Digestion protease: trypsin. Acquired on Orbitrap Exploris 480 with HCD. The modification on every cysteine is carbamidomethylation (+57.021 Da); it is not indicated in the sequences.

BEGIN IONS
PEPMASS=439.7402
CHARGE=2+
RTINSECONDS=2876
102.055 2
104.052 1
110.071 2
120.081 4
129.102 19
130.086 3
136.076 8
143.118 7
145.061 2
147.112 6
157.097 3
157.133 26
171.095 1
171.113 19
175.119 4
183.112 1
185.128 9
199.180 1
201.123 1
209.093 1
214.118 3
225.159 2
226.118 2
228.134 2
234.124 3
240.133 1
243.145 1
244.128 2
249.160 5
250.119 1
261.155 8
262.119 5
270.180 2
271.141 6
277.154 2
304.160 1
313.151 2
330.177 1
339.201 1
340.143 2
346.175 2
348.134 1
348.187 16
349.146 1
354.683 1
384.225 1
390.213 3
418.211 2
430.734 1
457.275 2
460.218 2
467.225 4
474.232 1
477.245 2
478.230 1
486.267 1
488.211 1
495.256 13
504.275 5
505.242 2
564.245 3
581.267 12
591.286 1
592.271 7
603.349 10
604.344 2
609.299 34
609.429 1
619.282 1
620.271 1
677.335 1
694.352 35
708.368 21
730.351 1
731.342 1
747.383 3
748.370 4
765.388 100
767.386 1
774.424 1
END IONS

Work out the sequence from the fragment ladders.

Precursor m/z 439.7402 at 2+ works out to 877.466 Da neutral mass.

y ions, from the C-terminus, starting at water plus a proton (19.018):
y1 147.112: +128.094 = K
y2 261.155: +114.043 = N
y3 348.187: +87.032 = S
y4 495.256: +147.069 = F
y5 609.299: +114.043 = N
y6 708.368: +99.069 = V
y7 765.388: +57.020 = G
Whole peptide (MH+) minus the last y ion: 113.09 = L/I

b-ion ladder, read starting at the N-terminus, from a single proton (1.007):
b2 171.113: +170.106 = a gap that could be A + V, or G + L/I
b3 270.180: +99.067 = V
b4 384.225: +114.045 = N

The match is the peptide IGVNFSNK. Its calculated mass is 877.466 Da. Caveat: nothing in these steps tells L from I.

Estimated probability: 99%
Peak labels: 147.112 -> y1, 261.155 -> y2, 348.187 -> y3, 495.256 -> y4, 609.299 -> y5, 708.368 -> y6, 354.683 -> y6(2+), 765.388 -> y7, 171.113 -> b2, 270.180 -> b3, 384.225 -> b4, 129.102 -> y1-H2O, 130.086 -> y1-NH3, 243.145 -> y2-H2O, 244.128 -> y2-NH3, 330.177 -> y3-H2O, 477.245 -> y4-H2O, 478.230 -> y4-NH3, 591.286 -> y5-H2O, 592.271 -> y5-NH3, 346.175 -> y6-NH3(2+), 747.383 -> y7-H2O, 143.118 -> a2, 430.734 -> prec-H2O(2+), 157.097 -> internal-GV, 214.118 -> internal-VN, 234.124 -> internal-NF-CO, 262.119 -> internal-NF, 271.141 -> internal-GVN, 418.211 -> internal-GVNF, 120.081 -> Imm-F